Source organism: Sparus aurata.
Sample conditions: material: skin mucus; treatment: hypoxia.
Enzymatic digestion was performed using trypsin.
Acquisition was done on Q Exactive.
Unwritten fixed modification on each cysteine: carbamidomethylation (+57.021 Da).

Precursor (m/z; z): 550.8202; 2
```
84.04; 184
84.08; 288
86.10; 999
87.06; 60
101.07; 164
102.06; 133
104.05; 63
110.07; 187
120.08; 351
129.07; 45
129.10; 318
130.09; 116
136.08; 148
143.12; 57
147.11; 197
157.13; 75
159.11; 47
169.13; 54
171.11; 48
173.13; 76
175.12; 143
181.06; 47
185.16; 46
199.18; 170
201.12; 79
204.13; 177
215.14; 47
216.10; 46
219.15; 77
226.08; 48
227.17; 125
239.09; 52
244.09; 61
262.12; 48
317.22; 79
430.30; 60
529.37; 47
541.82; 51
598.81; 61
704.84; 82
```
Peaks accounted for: 147.11 y1 +K, 204.13 y2 +G, 317.22 y3 +L, 430.30 y4 +L, 529.37 y5 +V, 244.09 b2 +QD, 129.10 y1-H2O, 130.09 y1-NH3, 226.08 b2-H2O, 101.07 a1, 216.10 a2, 541.82 prec-H2O²⁺, 84.04 immonium Q-NH3, 84.08 immonium K-NH3, 86.10 immonium L/I
Putative peptide: QDQSIVLLGK (prob. 99%)
Modifications: none | Elemental formula: C48H85N13O16 | Calculated mass: 1099.6237 Da | Share of listed intensity explained: 55% | Cleavages seen: 6 of 9 | Precursor neutral mass: 1099.626 Da